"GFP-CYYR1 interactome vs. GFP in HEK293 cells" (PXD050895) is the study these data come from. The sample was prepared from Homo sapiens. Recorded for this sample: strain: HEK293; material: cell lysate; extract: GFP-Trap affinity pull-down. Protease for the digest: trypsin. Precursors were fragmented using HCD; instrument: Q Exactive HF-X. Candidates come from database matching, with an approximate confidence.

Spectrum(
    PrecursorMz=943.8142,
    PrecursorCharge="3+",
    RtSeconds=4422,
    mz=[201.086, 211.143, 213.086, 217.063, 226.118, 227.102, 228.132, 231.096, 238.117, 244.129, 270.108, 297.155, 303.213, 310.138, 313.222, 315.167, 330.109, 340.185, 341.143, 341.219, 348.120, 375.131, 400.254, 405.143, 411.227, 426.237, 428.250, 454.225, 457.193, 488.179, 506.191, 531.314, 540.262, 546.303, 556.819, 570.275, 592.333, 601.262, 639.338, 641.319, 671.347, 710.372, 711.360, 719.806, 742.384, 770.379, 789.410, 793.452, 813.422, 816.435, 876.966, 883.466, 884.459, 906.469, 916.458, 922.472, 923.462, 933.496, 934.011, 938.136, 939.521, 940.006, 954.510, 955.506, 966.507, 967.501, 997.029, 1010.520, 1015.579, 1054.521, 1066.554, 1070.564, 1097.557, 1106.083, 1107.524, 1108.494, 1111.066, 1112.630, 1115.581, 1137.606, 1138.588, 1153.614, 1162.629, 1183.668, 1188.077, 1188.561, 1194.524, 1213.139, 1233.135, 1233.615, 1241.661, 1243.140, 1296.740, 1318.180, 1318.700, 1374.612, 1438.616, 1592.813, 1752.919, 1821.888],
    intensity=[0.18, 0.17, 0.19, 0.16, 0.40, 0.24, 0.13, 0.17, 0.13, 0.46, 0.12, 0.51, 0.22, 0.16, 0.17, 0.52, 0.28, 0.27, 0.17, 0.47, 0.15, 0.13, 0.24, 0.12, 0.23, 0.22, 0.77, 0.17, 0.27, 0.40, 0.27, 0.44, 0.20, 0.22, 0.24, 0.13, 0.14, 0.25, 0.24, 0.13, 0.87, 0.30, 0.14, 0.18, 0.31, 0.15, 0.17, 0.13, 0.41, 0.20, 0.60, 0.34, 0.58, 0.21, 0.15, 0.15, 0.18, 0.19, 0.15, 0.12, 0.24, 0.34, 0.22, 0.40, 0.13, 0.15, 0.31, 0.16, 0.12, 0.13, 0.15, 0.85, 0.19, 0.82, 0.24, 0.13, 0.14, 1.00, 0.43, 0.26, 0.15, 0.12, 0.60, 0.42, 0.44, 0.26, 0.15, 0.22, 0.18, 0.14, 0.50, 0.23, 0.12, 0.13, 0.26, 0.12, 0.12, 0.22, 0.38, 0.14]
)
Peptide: [Acetyl]-ASM[Oxidation]GTLAFDEYGRPFLIIKDQDRK, 99%
Precursor error: +1.4 ppm
Share of listed intensity explained: 26%
Bond coverage: 13 of 23
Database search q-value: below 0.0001
From protein: T-complex protein 1 subunit epsilon (CCT5, P48643)
Position in protein: 2-25
Protein's organism: Homo sapiens
Neutral mass: 2828.421 Da
Peaks accounted for: 201.086 is b2; 303.213 is y2; 330.109 is b3-H2O; 341.143 is b4-CH4SO; 348.120 is b3; 405.143 is b4; 488.179 is b5-H2O; 506.191 is b5; 546.303 is y4; 601.262 is b6-H2O; 789.410 is y6; 793.452 is y13++; 922.472 is parent-CH4SO+++; 938.136 is parent-NH3+++; 939.521 is y15++; 997.029 is y16++; 1015.579 is y8; 1070.564 is y17++; 1097.557 is y18-NH3++; 1106.083 is y18++; 1153.614 is y19-H2O++; 1162.629 is y19++; 1213.139 is y20++; 1233.135 is y21-NH3++; 1241.661 is y21++